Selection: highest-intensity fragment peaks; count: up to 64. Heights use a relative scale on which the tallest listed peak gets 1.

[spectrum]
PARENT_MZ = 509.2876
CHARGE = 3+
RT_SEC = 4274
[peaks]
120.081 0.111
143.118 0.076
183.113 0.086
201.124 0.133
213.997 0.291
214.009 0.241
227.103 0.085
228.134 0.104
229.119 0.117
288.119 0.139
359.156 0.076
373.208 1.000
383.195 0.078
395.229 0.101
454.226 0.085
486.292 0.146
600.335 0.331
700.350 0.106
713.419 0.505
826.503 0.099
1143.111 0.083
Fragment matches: y3+ 373.208, y4+ 486.292, y5+ 600.335, y6+ 713.419, y7+ 826.503, b2+ 229.119, b7+ 700.350, b4-H2O+ 395.229, a2+ 201.124, internal PE 227.103, internal LN 228.134, internal ASE 288.119, internal ASEA 359.156, internal NIPE 454.226
Putative IDs:
1) EVLASEAILNIPEK (confidence 0.90)
Molecular formula: C68H116N16O23; Calculated mass: 1524.8399 Da; Bond coverage: 6 of 13; From protein: CWF19-like protein 1 (Cwf19l1, Q8CI33); Precursor neutral mass: 1524.841 Da; Residues whose order the peaks leave open: E1-V2, L3-A7, P12-K14

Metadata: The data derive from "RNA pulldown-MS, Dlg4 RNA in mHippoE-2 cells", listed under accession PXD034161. Taxon: Mus musculus. Conditions of this sample: strain: mHippoE-2; material: hippocampal cell line lysate; extract: RNA pulldown, streptavidin-agarose, biotin elution. Enzymatic digestion was performed using trypsin. Instrument | Q Exactive HF.